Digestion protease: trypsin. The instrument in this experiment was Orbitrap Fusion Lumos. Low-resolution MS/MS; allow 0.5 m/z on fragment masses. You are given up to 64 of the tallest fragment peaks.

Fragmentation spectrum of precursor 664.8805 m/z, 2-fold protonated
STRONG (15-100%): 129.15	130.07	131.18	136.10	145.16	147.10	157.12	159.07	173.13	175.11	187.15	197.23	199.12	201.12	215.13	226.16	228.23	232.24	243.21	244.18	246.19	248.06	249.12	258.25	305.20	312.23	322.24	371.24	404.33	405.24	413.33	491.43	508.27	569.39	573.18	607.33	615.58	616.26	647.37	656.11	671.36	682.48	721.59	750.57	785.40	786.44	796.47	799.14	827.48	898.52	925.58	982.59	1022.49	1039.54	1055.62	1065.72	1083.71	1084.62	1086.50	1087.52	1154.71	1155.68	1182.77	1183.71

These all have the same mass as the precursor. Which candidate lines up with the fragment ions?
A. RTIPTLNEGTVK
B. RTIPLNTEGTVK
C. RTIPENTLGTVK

A, that is, RTIPTLNEGTVK. How many b and y ions match? 14 for A, 11 for B and 10 for C.

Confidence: 0.99
Peak identities: {"a1": 129.15, "y1": 147.10, "y2-18": 228.23, "y2": 246.19, "b2": 258.25, "b3": 371.24, "y4": 404.33, "b5": 569.39, "y6": 647.37, "parent-18^2": 656.11, "b6": 682.48, "b7": 796.47, "b8": 925.58, "b9": 982.59, "a10": 1055.62, "b10": 1083.71, "b10 isotope": 1084.62, "b11": 1182.77}